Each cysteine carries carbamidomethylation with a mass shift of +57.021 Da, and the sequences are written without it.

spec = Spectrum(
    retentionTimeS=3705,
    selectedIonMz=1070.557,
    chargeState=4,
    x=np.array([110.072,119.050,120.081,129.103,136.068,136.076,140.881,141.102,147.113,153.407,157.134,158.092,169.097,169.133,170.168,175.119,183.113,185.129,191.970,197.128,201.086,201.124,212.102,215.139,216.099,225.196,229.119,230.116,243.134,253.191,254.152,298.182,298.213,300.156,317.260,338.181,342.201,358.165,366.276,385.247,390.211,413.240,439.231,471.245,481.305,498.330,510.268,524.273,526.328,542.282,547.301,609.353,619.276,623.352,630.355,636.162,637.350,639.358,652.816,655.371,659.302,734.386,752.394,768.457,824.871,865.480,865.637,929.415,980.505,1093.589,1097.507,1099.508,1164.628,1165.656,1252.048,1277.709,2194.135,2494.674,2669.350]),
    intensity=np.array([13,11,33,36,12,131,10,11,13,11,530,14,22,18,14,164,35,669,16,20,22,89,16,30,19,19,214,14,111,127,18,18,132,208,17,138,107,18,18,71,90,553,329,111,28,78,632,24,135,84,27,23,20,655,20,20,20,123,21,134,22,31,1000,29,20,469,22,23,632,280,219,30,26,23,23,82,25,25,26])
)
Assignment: EAALQRAKQDMARQLREYQELMN[Deamidated]VKLALDIEIATYR [0.20]; or EAALQRAKQDMARQ[Deamidated]LREYQELMNVKLALDIEIATYR [0.15]; or EAALQRAKQDMARQLREYQ[Deamidated]ELMNVKLALDIEIATYR [0.15]; or EAALQ[Deamidated]RAKQDMARQLREYQELMNVKLALDIEIATYR [0.15]; or none of these [0.35]
Neutral mass: 4278.199 Da
Fragment matches, assuming the first: y6 at 752.394; int(AL) at 185.129; y5 at 623.352; y8 at 980.505; y4 at 510.268; int(LALD) at 413.240; int(AL-CO) at 157.134; y7 at 865.480; y3 at 439.231; y9 at 1093.589; int(LD) at 229.119; int(ALD) at 300.156; y1 at 175.119; y2 at 338.181; int(LAL) at 298.213; immonium Y at 136.076; y11++ at 639.358; int(LDIE) at 471.245; int(EL) at 243.134; int(LDI) at 342.201; int(LD-CO) at 201.124; y11 at 1277.709; y6-H2O at 734.386; int(EL-CO) at 215.139; y9++ at 547.301; y10 at 1164.628; b2 at 201.086; y11-H2O++ at 630.355; y1-NH3 at 158.092

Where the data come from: The biological source of the sample is Homo sapiens. The peptide ions were fragmented by HCD.